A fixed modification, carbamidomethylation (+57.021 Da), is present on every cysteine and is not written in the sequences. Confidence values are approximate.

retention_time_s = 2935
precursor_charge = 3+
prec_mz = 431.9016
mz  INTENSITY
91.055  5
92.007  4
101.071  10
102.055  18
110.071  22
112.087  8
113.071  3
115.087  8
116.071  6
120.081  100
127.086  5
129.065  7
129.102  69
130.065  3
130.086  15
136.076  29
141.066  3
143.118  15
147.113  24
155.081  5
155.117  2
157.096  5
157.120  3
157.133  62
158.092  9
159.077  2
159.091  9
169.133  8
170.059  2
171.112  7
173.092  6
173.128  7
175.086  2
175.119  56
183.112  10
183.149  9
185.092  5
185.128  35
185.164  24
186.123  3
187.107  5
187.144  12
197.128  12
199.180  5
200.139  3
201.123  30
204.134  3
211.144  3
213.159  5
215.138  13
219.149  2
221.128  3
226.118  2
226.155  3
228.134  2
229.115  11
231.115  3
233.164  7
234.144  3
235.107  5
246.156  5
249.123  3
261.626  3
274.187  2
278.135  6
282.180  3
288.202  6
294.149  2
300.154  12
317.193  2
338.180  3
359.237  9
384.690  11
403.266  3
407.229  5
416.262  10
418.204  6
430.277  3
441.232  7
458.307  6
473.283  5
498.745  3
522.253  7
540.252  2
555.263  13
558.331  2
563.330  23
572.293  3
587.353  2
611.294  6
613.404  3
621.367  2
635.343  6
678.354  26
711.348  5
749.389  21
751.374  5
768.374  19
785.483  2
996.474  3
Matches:
1) LAIDLGGVHNER - confident
Modified residues: none
Formula: C55H92N18O18
Mass error: -0.6 ppm
Matched intensity: 29%
Bonds covered: 8 of 11
Protein's organism: Phaeocystis antarctica
Neutral mass: 1292.683 Da
Order not fixed by the main ion series: L1-A2, G7-V8, N10-E11
Peak annotations: 102.055: imm E | 110.071: imm H | 112.087: imm R-NH3 | 157.133: a2 | 158.092: y1-NH3 | 175.119: y1 | 185.128: b2 | 228.134: int LGG | 278.135: y4²⁺ | 300.154: int AID | 384.690: y7²⁺ | 418.204: y3 | 441.232: y8²⁺ | 498.745: y9²⁺ | 555.263: y4 | 711.348: y6 | 768.374: y7

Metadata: The sample was prepared from Phaeocystis antarctica. Protease for the digest: trypsin. Tandem mass spectra were obtained on Q Exactive.